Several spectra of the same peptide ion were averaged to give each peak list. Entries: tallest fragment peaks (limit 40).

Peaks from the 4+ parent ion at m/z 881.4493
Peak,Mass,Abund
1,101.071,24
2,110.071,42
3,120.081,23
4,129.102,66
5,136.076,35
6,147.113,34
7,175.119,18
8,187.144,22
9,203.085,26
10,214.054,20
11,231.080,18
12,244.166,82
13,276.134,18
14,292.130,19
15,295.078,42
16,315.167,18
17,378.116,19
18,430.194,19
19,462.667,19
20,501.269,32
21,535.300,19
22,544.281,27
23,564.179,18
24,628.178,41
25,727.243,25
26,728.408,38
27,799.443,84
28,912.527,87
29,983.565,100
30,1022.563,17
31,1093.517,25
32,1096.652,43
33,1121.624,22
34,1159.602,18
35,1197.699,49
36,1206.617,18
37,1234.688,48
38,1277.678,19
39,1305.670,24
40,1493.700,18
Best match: M[Oxidation]M[Oxidation]M[Oxidation]GEVQSLPSAGLHPALQDALTLALAARPQEK - 90%
Modified residues: oxidation on M1, oxidation on M2 and oxidation on M3 | Calculated monoisotopic mass: 3521.7680 Da | Explained intensity: 62% | From protein: N-acetylneuraminate anomerase NanQ (nanQ, P45424) | Protein positions: 1-33 | Order not shown by the fragments: M3-E5, Q7-L9, P10-L22, A28-R29, P30-E32
Peak identities:
| m/z | ion |
|---|---|
| 101.071 | immonium Q |
| 110.071 | immonium H |
| 129.102 | y1-H2O |
| 147.113 | y1 |
| 231.080 | b2-CH4SO |
| 295.078 | b2 |
| 315.167 | internal-VQS |
| 378.116 | b3-CH4SO |
| 501.269 | y4 |
| 564.179 | b5-CH4SO |
| 628.178 | b5 |
| 727.243 | b6 |
| 728.408 | y6 |
| 799.443 | y7 |
| 912.527 | y8 |
| 983.565 | y9 |
| 1096.652 | y10 |
| 1197.699 | y11 |
| 1234.688 | y24++ |

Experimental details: Sample source (organism): Escherichia coli. Ions fragmented via HCD.